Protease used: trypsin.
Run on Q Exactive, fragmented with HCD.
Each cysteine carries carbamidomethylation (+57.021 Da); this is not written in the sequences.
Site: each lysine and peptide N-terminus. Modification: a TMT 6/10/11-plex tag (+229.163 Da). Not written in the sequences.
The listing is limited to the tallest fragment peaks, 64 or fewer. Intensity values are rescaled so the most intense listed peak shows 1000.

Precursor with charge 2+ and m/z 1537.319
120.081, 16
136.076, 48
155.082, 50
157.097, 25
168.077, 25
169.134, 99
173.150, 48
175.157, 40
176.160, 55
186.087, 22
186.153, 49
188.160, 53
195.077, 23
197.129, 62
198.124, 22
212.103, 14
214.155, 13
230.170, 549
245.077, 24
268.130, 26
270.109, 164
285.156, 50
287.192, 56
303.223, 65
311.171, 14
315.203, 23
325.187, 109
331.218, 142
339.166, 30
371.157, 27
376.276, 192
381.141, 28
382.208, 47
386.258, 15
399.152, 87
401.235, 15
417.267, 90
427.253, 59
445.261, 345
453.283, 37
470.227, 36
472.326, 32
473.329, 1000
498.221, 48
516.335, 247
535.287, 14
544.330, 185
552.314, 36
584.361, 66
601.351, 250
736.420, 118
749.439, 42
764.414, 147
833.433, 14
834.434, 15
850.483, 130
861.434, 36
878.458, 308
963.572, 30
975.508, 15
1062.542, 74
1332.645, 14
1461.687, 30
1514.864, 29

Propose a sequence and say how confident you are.
1) TNVGYNPSPGDEVPVQGVAITFEPK (prob. 99%)

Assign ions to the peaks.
[(473.329, "y2"), (230.170, "tag ion"), (445.261, "b2"), (878.458, "b6"), (601.351, "b4"), (516.335, "a3"), (376.276, "y1"), (544.330, "b3"), (270.109, "PGD internal"), (764.414, "b5"), (331.218, "b1"), (850.483, "y5"), (736.420, "a5"), (325.187, "PVQ internal"), (169.134, "VP-CO internal"), (417.267, "a2"), (399.152, "PGDE internal"), (1062.542, "b8"), (584.361, "y3-H2O"), (303.223, "a1"), (197.129, "VP internal"), (427.253, "b2-H2O"), (155.082, "PG internal"), (285.156, "VQG internal"), (136.076, "immonium Y"), (498.221, "PGDEV internal"), (382.208, "PVQG internal"), (749.439, "y4"), (861.434, "b6-NH3"), (552.314, "PVQGVA internal"), (963.572, "y6"), (339.166, "PSPG internal"), (157.097, "VG internal"), (245.077, "DE internal"), (186.087, "QG internal"), (120.081, "immonium F"), (975.508, "b7"), (212.103, "NP internal")]

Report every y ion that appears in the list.
y1, y2, y4, y5 and y6.

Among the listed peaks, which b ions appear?
b1, b2, b3, b4, b5, b6, b7 and b8.